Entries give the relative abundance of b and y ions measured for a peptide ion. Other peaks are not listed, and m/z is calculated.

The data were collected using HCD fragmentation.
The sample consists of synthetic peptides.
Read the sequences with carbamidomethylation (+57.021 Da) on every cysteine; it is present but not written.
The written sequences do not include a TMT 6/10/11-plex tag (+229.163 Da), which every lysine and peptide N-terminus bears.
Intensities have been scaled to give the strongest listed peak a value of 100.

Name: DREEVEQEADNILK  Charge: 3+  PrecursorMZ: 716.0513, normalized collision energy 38
251.153 4 b2++
315.674 8 b3++
345.197 12 b1+
376.276 85 y1+
380.195 34 b4++
429.730 6 b5++
489.360 100 y2+
494.251 38 b6++
501.298 4 b2+
558.280 45 b7++
602.444 17 y3+
622.801 54 b8++
658.320 17 b9++
715.833 78 b10++
716.487 20 y4+
759.383 15 b4+
772.855 41 b11++
831.514 12 y5+
858.452 7 b5+
902.551 11 y6+
987.494 16 b6+
1115.553 6 b7+
1244.596 7 b8+
1430.660 7 b10+
1544.703 5 b11+

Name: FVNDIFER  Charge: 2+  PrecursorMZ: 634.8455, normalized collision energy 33
175.119 46 y1+
377.239 15 b1+
476.307 8 b2+
564.314 85 y4+
705.377 100 b4+
793.384 8 y6+
818.461 31 b5+
892.452 15 y7+
965.529 15 b6+
1094.572 23 b7+

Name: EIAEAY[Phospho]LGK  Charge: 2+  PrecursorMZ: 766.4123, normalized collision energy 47
359.213 100 b1+
376.276 25 y1+
433.297 27 y2+
472.297 39 b2+
543.334 27 b3+
546.381 14 y3+
672.377 34 b4+
743.414 21 b5+
789.411 2 y4+
860.448 3 y5+
986.443 4 b6+
1060.528 1 y7+

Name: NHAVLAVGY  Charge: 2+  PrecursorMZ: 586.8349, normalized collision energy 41
182.081 18 y1+
239.103 15 y2+
326.192 100 b4++
344.213 15 b1+
382.734 18 b5++
418.253 3 b6++
481.272 69 b2+
552.309 84 b3+
651.378 60 b4+
764.462 24 b5+
835.499 10 b6+

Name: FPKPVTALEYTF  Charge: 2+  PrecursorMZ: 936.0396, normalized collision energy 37
166.086 4 y1+
267.134 9 y2+
377.239 25 b1+
474.291 1 b2+
564.863 33 b6++
600.381 68 b7++
656.923 53 b8++
721.445 100 b9++
802.976 18 b10++
831.549 12 b3+
853.500 4 b11++
1027.670 4 b5+
1128.718 4 b6+
1199.755 6 b7+
1312.839 4 b8+
1441.882 6 b9+
1494.841 4 y11+

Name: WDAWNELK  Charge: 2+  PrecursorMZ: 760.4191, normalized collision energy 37
376.276 52 y1+
416.250 24 b1+
489.360 37 y2+
531.276 100 b2+
602.314 41 b3+
618.402 18 y3+
732.445 30 y4+
788.393 21 b4+
902.436 20 b5+
918.525 18 y5+
989.562 29 y6+
1031.478 30 b6+
1104.589 19 y7+
1144.562 11 b7+